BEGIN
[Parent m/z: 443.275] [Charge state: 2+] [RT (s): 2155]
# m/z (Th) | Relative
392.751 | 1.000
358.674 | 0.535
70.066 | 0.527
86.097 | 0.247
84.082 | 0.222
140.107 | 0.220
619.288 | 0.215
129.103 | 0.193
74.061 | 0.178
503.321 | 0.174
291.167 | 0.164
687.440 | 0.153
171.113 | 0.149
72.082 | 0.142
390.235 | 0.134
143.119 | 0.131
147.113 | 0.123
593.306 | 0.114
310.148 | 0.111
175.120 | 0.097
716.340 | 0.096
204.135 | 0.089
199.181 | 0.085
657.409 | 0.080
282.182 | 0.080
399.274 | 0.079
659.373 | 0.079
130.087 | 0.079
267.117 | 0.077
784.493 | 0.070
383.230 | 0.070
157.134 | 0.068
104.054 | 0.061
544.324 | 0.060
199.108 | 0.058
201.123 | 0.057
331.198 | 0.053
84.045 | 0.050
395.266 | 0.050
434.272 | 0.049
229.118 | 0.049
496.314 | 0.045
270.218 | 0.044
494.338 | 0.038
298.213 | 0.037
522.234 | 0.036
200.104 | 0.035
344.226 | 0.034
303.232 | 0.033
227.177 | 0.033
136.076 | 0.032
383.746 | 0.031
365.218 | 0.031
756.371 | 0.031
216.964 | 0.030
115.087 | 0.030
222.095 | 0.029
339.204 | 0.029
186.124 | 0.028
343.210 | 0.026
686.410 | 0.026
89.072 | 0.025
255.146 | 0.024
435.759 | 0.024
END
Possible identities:
- TPK[+56.0262]IVSGK - highly likely, 90%
Molecular formula: C40H72N10O12 | Explained intensity: 61% | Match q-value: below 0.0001 | Protein match: L-lactate dehydrogenase A chain (LDHA, P00338) | Position in protein: 74-81 | Species: Homo sapiens | Neutral mass: 884.535 Da | Order not fixed by the main ion series: none
Peak assignments: {"147.113": "y1", "204.135": "y2", "291.167": "y3", "390.235": "y4", "503.321": "y5", "687.440": "y6", "344.226": "y6++", "784.493": "y7", "392.751": "y7++", "199.108": "b2", "383.230": "b3", "496.314": "b4", "129.103": "y1-H2O", "130.087": "y1-NH3", "186.124": "y2-H2O", "383.746": "y7-H2O++", "365.218": "b3-H2O", "74.061": "a1", "171.113": "a2", "434.272": "parent-H2O++", "270.218": "internal-K[+56.0262]I-CO", "282.182": "internal-PK[+56.0262]", "298.213": "internal-K[+56.0262]I", "395.266": "internal-PK[+56.0262]I", "494.338": "internal-PK[+56.0262]IV", "70.066": "imm P", "72.082": "imm V", "84.082": "imm K-NH3", "86.097": "imm L/I"}

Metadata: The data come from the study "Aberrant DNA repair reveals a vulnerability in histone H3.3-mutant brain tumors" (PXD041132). The sample was prepared from Homo sapiens. Sample details: strain: U2OS; material: cells (histone gel bands from total extract). Proteins were digested with trypsin. Which instrument and fragmentation? Q Exactive HF and HCD.